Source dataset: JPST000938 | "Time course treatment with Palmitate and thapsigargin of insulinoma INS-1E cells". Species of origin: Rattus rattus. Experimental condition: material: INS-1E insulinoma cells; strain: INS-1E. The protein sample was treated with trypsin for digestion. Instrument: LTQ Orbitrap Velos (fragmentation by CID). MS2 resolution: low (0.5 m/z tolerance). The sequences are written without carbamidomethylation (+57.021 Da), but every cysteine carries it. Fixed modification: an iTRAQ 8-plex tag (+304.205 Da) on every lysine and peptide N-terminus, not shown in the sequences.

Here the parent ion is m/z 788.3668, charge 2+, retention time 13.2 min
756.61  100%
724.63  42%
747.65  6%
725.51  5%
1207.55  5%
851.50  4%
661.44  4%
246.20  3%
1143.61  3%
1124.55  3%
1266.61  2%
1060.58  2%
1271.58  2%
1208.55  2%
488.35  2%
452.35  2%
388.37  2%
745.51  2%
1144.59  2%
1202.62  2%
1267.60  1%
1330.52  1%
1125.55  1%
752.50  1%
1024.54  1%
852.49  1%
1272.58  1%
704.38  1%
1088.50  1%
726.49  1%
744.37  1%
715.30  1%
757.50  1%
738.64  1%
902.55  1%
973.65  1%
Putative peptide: M(+15.99)SADM(+15.99)SEIEAR, 90%
Mods: oxidation on M1 and oxidation on M5
Calculated mass: 1574.7223 Da
Matched intensity: 10%
Backbone bonds with an ion: 4 of 10
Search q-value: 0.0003
Order not fixed by the main ion series: S2-D4, M5-E7, I8-E9, A10-R11
Identified fragments:
ion	m/z
y2 +AR	246.20
y4 +IE	488.35
y7 +M(+15.99)SE	851.50
y10 +SAD	1124.55
b1 +M(+15.99)	452.35
b7	1088.50
a7	1060.58
y7 isotope	852.49
y10 isotope	1125.55